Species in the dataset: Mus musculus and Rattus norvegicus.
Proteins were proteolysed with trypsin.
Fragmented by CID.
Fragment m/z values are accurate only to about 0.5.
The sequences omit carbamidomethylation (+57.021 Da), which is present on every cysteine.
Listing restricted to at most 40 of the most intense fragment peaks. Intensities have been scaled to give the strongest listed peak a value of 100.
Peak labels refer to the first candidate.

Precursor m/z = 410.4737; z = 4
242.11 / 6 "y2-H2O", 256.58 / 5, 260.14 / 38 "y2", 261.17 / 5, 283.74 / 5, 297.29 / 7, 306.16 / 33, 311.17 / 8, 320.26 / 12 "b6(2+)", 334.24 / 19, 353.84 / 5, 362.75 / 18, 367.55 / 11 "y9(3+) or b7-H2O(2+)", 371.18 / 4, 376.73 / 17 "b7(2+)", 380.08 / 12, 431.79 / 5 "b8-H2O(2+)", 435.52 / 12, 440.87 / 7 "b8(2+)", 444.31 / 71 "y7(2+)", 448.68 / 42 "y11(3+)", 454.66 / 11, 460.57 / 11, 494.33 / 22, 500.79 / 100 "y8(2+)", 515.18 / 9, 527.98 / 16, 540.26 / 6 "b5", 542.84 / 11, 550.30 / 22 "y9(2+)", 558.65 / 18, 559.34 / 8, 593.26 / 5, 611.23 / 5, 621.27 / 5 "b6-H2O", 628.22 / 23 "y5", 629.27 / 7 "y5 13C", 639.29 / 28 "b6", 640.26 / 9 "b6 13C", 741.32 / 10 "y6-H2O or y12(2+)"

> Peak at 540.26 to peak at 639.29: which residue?
Observed difference: 99.03. Matching residue: valine (V). Residue mass: 99.07.

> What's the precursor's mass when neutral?
1637.866 Da [(m/z − 1.00728) × 4].

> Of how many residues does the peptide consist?
14 residues long.

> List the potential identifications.
GTHPFVIQMRPDLK (0.99)

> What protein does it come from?
Glutamate receptor 2 (Gria2, P23819, Mus musculus), residues 120 to 133 (other genes whose proteins hold it: 1).

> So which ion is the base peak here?
The annotation at m/z 500.79 is y8(2+), which stands for the last 8 residues (IQMRPDLK), charge 2+.

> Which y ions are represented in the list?
y2, y5, y7, y8, y9 and y11.